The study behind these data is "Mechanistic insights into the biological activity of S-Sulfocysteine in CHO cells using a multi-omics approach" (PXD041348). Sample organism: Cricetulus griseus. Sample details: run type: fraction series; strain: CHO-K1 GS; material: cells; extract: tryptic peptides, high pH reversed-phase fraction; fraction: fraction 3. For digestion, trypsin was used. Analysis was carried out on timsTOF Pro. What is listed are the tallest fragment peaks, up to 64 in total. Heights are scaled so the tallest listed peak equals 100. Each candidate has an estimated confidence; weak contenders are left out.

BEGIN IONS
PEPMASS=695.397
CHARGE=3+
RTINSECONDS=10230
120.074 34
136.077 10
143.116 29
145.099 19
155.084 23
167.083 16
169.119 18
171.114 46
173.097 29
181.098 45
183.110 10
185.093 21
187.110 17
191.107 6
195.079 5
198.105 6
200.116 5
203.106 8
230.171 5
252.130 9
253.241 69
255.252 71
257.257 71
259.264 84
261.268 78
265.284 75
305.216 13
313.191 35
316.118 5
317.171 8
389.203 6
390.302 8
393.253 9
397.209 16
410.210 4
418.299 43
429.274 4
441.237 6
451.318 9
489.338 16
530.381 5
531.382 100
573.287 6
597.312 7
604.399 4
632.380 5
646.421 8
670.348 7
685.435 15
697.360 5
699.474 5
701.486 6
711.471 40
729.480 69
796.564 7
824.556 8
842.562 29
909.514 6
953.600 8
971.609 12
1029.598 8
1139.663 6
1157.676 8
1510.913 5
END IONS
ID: [TMTpro]-IIPTLEEGLQLPSPTAT
Confidence: 99%
Modifications: a TMTpro tag on the N-terminus
Formula: C88[13C]7H159N19[15N]2O30
Theoretical neutral mass: 2083.1737 Da
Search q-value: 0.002
Protein match: Heterogeneous nuclear ribonucleoprotein K (Hnrnpk, A0A8C2MJP9)
Location: 104-120
Peak annotations:
389.203 y4+
573.287 y6+
418.299 b1+
531.382 b2+
729.480 b4+
842.562 b5+
971.609 b6+
1157.676 b8+
711.471 b4-H2O+
824.556 b5-H2O+
953.600 b6-H2O+
1139.663 b8-H2O+
390.302 a1+
701.486 a4+
441.237 internal-PTLE
305.216 intact tag